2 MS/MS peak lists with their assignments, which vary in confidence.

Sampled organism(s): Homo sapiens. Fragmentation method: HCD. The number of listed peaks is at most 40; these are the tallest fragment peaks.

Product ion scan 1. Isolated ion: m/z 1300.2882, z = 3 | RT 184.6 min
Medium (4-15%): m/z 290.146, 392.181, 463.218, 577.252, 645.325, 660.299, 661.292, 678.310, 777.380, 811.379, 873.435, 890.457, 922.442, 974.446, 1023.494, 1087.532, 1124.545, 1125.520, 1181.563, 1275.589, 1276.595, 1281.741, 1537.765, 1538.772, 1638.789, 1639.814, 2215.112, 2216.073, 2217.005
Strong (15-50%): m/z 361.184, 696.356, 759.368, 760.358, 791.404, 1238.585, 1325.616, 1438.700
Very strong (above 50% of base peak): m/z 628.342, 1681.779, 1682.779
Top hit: YNSIMKC[+57.0215]DIDIRKDLYANNVM[+15.9949]SGGTTMYPGIADR
Estimated probability: 60%
Runners-up: YNSIM[+15.9949]KC[+57.0215]DIDIRKDLYANNVMSGGTTMYPGIADR 25%
Source protein: Actin, alpha skeletal muscle (ACTA1, P68133)
Precursor neutral mass: 3897.843 Da
Explained peaks for the first candidate:
mz,ion
290.146,y2+
361.184,y3+
628.342,y6+
791.404,y7+
922.442,y8+
1023.494,y9+
1124.545,y10+
1181.563,y11+
1238.585,y12+
1325.616,y13+
392.181,int(DLY)
463.218,int(DLYA)

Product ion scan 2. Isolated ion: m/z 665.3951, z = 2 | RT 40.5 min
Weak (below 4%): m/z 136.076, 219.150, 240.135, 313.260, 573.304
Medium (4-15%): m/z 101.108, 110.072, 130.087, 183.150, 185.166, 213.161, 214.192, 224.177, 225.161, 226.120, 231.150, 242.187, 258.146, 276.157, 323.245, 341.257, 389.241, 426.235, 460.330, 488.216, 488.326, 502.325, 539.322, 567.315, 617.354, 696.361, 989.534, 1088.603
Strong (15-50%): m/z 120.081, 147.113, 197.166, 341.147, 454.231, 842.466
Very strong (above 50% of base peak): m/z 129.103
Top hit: KLVFPQDLLEK
Estimated probability: 99%
Molecular formula: C63H104N14O17
Theoretical neutral mass: 1328.7704 Da
Source protein: Signal peptide peptidase (HM13, Q8TCT9)
Precursor neutral mass: 1328.776 Da
Explained peaks:
mz,ion
147.113,y1+
276.157,y2+
389.241,y3+
502.325,y4+
617.354,y5+
842.466,y7+
989.534,y8+
1088.603,y9+
242.187,b2+
341.257,b3+
488.326,b4+
129.103,y1-H2O+
130.087,y1-NH3+
258.146,y2-H2O+
224.177,b2-H2O+
225.161,b2-NH3+
323.245,b3-H2O+
101.108,a1+
214.192,a2+
313.260,a3+
460.330,a4+
185.166,int(LV-CO)
213.161,int(LV)
226.120,int(PQ)
341.147,int(PQD)
454.231,int(PQDL)
488.216,int(FPQD)
567.315,int(PQDLL)
696.361,int(PQDLLE)
120.081,imm(F)